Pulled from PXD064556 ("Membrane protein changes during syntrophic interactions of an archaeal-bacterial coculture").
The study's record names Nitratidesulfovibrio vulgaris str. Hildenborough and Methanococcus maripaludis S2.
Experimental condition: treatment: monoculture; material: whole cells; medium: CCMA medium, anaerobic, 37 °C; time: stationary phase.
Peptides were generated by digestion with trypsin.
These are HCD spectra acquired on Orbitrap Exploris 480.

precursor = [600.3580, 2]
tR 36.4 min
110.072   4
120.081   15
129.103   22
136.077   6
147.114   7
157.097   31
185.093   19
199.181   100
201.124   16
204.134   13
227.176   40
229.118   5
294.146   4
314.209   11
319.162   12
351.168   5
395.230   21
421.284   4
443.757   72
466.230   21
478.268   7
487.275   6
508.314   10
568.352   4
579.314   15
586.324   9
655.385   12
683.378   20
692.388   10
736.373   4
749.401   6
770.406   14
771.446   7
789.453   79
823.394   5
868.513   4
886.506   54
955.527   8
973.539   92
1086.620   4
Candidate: LISPPLLFN(deam)GK
ID confidence: 0.99
Next best: nothing close
PTMs: deamidation on N9
Molecular formula: C58H94N12O15
Mass error: +4.4 ppm
Intensity explained: 89%
Bond coverage: 10 of 10
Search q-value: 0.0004
Protein's organism: Methanococcus maripaludis
Ions assigned:
110.072   4 (unassigned)
120.081   15 (imm(F))
129.103   22 (y1-H2O)
136.077   6 (unassigned)
147.114   7 (y1)
157.097   31 (internal-SP-CO)
185.093   19 (internal-SP)
199.181   100 (a2)
201.124   16 (internal-IS)
204.134   13 (y2)
227.176   40 (b2)
229.118   5 (unassigned)
294.146   4 (unassigned)
314.209   11 (b3)
319.162   12 (y3)
351.168   5 (unassigned)
395.230   21 (y7++)
421.284   4 (internal-PPLL)
443.757   72 (y8++)
466.230   21 (y4)
478.268   7 (y9-H2O++)
487.275   6 (y9++)
508.314   10 (b5)
568.352   4 (internal-PPLLF)
579.314   15 (y5)
586.324   9 (internal-PLLFN(deam))
655.385   12 (unassigned)
683.378   20 (internal-PPLLFN(deam))
692.388   10 (unassigned)
736.373   4 (unassigned)
749.401   6 (unassigned)
770.406   14 (unassigned)
771.446   7 (unassigned)
789.453   79 (y7)
823.394   5 (unassigned)
868.513   4 (unassigned)
886.506   54 (y8)
955.527   8 (y9-H2O)
973.539   92 (y9)
1086.620   4 (y10)